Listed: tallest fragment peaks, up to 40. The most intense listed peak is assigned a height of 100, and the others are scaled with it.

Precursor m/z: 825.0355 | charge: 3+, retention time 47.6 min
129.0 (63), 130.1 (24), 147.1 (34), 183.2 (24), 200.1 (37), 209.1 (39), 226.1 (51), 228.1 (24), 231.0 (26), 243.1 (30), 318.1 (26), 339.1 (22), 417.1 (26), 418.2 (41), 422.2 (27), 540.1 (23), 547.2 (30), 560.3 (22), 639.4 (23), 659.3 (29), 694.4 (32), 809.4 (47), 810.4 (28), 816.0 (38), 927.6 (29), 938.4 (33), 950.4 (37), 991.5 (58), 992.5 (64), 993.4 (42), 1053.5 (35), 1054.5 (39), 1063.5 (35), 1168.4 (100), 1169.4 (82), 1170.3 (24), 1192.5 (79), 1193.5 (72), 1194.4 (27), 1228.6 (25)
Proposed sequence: NKPGYVSDESDIDDEDFETAVK, 99%
PTMs: none; Elemental formula: C105H157N25O44; Monoisotopic mass: 2472.0816 Da; Bond coverage: 12 of 21; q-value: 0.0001; Measured neutral mass: 2472.085 Da; Stretches of unproven order: N1-K2, P3-Y5, S7-D11, T19-V21
Peak annotations: 147.1 y1; 418.2 y4; 547.2 y5; 694.4 y6; 809.4 y7; 938.4 y8; 1053.5 y9; 1168.4 y10; 243.1 b2; 560.3 b5; 659.3 b6; 1192.5 b11; 129.0 y1-H2O; 228.1 y2-H2O; 226.1 b2-NH3; 810.4 y7 13C; 1169.4 y10 13C; 1193.5 b11 13C

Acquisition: The sample material stems from Xenopus laevis. Proteins were subjected to digestion with trypsin. Fragmentation: HCD; instrument: Orbitrap Fusion. The fragment scans are low resolution (about ±0.5 m/z).